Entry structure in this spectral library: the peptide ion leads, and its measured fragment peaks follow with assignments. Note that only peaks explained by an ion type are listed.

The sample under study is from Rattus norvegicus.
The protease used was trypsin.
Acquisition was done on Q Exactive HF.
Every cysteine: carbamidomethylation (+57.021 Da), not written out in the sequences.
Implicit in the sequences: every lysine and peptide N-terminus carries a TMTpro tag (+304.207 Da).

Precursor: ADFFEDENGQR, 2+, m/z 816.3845
120.081 ... 0.103 <immonium F>
158.092 ... 0.064 <y1-NH3>
175.119 ... 0.296 <y1>
305.214 ... 0.089 <intact tag>
348.257 ... 0.074 <a1>
360.199 ... 0.088 <y3>
376.252 ... 0.165 <b1>
457.215 ... 0.113 <y4-NH3>
474.242 ... 0.356 <y4>
491.279 ... 0.377 <b2>
603.285 ... 1.000 <y5>
638.347 ... 0.249 <b3>
701.285 ... 0.059 <y6-NH3>
718.312 ... 0.318 <y6>
757.420 ... 0.065 <a4>
785.416 ... 0.214 <b4>
914.458 ... 0.078 <b5>
994.423 ... 0.061 <y8>
1029.486 ... 0.352 <b6>
1158.529 ... 0.126 <b7>
1239.496 ... 0.076 <y10-NH3>
1272.570 ... 0.056 <b8>
Confidence: 0.99

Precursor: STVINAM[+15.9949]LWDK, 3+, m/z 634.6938
159.092 ... 0.309 <immonium W>
228.134 ... 0.223 <int. IN>
305.215 ... 0.213 <intact tag>
333.123 ... 0.078 <int. NAM[+15.9949]>
451.320 ... 0.926 <y1>
493.295 ... 0.210 <b2>
564.368 ... 0.081 <a3>
566.347 ... 0.806 <y2>
574.353 ... 0.102 <b3-H2O>
592.363 ... 1.000 <b3>
705.448 ... 0.891 <b4>
735.401 ... 0.159 <y3-NH3>
752.427 ... 0.730 <y3>
819.491 ... 0.667 <b5>
865.512 ... 0.230 <y4>
873.501 ... 0.128 <b6-NH3>
890.527 ... 0.660 <b6>
1037.561 ... 0.154 <b7>
Confidence: 0.99

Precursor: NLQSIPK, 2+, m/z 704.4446
305.215 ... 0.238 <intact tag>
419.257 ... 0.154 <b1>
451.320 ... 0.255 <y1>
548.373 ... 1.000 <y2>
660.401 ... 0.154 <b3>
747.433 ... 0.285 <b4>
842.506 ... 0.156 <b5-H2O>
860.516 ... 0.431 <b5>
Confidence: 0.99